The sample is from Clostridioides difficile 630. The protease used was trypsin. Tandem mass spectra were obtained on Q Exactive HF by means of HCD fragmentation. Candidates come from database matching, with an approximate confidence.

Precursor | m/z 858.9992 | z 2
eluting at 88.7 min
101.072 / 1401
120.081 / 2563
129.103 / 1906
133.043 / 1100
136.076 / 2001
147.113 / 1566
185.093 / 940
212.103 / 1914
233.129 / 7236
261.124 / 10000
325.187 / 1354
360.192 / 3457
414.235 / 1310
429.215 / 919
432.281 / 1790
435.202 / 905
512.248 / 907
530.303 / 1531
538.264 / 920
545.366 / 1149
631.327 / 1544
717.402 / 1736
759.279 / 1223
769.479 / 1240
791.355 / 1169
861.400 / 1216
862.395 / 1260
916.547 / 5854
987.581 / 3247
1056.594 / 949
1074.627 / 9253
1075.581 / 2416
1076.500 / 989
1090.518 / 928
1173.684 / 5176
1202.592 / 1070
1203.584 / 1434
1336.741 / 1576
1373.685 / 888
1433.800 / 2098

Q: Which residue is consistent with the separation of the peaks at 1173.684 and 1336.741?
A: The step is 163.057; tyrosine (Y) has residue mass 163.063 and matches it.

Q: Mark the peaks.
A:
m/z 261.124: internal PY
m/z 1074.627: y_12
m/z 233.129: internal PY-CO
m/z 916.547: y_10
m/z 1173.684: y_13
m/z 360.192: internal PYV
m/z 987.581: y_11
m/z 1433.800: y_15
m/z 136.076: imm. Y
m/z 129.103: y_1-H2O
m/z 432.281: y_4
m/z 717.402: y_15 2+
m/z 1336.741: y_14
m/z 147.113: y_1
m/z 545.366: y_5
m/z 1056.594: y_12-H2O

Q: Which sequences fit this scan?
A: IGIPYVSAGGTGVIATIK (99%)